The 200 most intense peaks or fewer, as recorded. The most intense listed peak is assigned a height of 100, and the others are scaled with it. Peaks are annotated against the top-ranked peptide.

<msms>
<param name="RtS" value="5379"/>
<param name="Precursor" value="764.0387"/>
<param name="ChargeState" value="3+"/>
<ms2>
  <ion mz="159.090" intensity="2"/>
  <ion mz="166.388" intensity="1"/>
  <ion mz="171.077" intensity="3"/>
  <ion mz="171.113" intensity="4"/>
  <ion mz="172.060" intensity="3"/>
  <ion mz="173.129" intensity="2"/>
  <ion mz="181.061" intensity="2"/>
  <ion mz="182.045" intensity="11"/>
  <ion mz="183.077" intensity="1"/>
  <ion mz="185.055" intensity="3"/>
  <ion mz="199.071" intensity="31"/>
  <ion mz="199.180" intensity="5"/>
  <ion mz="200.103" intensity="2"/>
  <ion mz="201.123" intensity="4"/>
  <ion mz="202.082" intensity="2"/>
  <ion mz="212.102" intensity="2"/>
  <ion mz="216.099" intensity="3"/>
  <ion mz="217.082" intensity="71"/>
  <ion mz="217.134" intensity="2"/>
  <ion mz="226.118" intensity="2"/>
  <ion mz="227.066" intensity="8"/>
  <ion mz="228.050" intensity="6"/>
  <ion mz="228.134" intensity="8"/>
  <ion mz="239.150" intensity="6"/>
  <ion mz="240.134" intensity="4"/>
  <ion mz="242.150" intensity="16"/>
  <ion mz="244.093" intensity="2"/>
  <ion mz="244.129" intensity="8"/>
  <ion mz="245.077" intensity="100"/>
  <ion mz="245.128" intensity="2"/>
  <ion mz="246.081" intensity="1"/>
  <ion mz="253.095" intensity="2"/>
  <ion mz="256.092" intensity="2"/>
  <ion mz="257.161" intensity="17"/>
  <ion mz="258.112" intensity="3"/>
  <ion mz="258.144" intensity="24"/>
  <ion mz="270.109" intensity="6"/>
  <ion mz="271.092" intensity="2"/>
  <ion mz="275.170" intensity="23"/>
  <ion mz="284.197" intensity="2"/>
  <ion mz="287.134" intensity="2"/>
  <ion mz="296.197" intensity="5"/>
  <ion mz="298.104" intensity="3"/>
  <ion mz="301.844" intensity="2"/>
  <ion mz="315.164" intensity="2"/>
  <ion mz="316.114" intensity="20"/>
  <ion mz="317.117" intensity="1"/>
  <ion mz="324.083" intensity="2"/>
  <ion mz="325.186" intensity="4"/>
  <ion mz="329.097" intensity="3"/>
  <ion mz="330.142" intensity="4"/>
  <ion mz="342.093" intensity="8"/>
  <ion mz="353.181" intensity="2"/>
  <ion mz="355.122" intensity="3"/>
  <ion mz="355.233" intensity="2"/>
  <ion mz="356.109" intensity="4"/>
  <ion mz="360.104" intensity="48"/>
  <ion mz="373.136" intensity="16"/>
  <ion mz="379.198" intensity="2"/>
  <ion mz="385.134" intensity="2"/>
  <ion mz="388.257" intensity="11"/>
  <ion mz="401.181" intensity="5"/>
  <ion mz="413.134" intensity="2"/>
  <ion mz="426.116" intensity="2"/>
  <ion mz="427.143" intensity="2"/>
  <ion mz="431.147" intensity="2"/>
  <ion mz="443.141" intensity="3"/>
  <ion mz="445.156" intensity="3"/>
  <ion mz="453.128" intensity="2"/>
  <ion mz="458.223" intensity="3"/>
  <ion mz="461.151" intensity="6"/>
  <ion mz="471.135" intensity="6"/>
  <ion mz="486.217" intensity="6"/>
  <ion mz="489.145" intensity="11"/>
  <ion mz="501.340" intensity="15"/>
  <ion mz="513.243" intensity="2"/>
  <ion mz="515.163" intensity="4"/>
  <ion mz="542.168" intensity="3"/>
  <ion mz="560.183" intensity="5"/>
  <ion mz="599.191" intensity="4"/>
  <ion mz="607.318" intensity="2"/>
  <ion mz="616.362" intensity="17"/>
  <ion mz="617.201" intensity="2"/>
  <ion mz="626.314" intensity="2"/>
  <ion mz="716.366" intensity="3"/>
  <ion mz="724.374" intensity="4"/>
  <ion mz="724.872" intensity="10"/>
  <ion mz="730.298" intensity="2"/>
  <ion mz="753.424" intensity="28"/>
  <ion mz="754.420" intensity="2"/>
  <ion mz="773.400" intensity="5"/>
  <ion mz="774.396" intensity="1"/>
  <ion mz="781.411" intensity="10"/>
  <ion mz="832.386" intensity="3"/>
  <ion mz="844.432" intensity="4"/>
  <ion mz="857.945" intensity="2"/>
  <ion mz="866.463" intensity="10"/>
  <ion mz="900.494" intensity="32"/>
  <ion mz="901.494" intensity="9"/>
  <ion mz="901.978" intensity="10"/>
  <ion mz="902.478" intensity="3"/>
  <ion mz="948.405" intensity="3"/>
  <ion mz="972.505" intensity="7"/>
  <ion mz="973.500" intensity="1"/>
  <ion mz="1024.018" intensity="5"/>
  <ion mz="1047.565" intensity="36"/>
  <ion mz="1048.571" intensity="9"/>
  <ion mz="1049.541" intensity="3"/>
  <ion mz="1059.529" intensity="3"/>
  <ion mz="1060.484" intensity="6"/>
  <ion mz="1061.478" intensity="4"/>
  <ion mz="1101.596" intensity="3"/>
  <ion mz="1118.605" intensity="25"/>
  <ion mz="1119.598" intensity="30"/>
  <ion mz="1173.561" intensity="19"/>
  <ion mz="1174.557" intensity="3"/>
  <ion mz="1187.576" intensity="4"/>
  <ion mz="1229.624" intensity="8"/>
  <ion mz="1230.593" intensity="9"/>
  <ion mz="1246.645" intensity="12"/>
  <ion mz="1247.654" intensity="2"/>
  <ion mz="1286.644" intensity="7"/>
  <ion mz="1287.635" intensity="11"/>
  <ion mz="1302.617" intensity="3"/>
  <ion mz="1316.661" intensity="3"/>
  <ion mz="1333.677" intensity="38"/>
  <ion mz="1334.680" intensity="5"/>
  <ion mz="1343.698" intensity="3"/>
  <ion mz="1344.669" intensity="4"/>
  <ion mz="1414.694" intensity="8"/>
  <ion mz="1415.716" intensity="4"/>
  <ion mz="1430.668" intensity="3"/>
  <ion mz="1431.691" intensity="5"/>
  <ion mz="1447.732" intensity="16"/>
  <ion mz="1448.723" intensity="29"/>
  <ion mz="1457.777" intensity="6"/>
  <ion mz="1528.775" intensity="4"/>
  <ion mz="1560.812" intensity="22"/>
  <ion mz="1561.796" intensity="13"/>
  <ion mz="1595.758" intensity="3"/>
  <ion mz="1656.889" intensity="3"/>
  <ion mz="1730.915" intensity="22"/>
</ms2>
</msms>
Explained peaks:
- 275.170: y2 +QK
- 388.257: y3 +I
- 501.340: y4 +L
- 616.362: y5 +D
- 753.424: y6 +H
- 900.494: y7 +F
- 1047.565: y8 +F
- 1118.605: y9 +A
- 1246.645: y10 +Q
- 1333.677: y11 +S
- 1447.732: y12 +N
- 724.374: y12^2+
- 1560.812: y13 +L
- 1730.915: y15 +GI
- 245.077: b2 +N(deam)E
- 360.104: b3 +D
- 489.145: b4 +E
- 560.183: b5 +A
- 617.201: b6 +G
- 730.298: b7 +I
- 257.161: y2-H2O
- 258.144: y2-NH3
- 1229.624: y10-NH3
- 1316.661: y11-NH3
- 1656.889: y14-NH3
- 227.066: b2-H2O
- 228.050: b2-NH3
- 342.093: b3-H2O
- 471.135: b4-H2O
- 542.168: b5-H2O
- 599.191: b6-H2O
- 217.082: a2
- 461.151: a4
- 171.113: internal-GI
- 200.103: internal-QA
- 202.082: internal-NS
- 216.099: internal-SQ
- 228.134: internal-LN
- 242.150: internal-IQ
- 253.095: internal-HD
- 284.197: internal-GIL
- 287.134: internal-SQA
- 298.104: internal-DEA-H2O
- 315.164: internal-LNS
- 316.114: internal-DEA
- 330.142: internal-NSQ
- 355.233: internal-LIQ
- 373.136: internal-DEAG
- 445.156: internal-EDEA
- 513.243: internal-FHDL
- 246.081: b2 M+1
- 317.117: internal-DEA M+1
- 754.420: y6 M+1
- 901.494: y7 M+1
- 1048.571: y8 M+1
- 1247.654: y10 M+1
- 1334.680: y11 M+1
Peptide: N(deam)EDEAGILNSQAFFHDLIQK (fairly high)
Mods: deamidation on N1
Chemical formula: C101H152N26O35
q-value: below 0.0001
Protein: Acyl-protein thioesterase 1 (SMACR_05471, A0A8S8ZH91)
Location: 90-109
Species: Sordaria macrospora
Order taken from the database: N1-E2, Q19-K20

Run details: This one is from Sordaria macrospora. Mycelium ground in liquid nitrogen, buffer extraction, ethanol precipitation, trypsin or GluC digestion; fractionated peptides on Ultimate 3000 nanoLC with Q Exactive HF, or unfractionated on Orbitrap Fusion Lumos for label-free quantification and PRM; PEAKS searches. Recorded for this sample: strain: R19027 (wild type); genotype: wild type; genome: PRJNA391581; material: mycelium; time: 7 days; medium: BMM liquid medium; method: trypsin digestion, pH 8. Digestion: trypsin.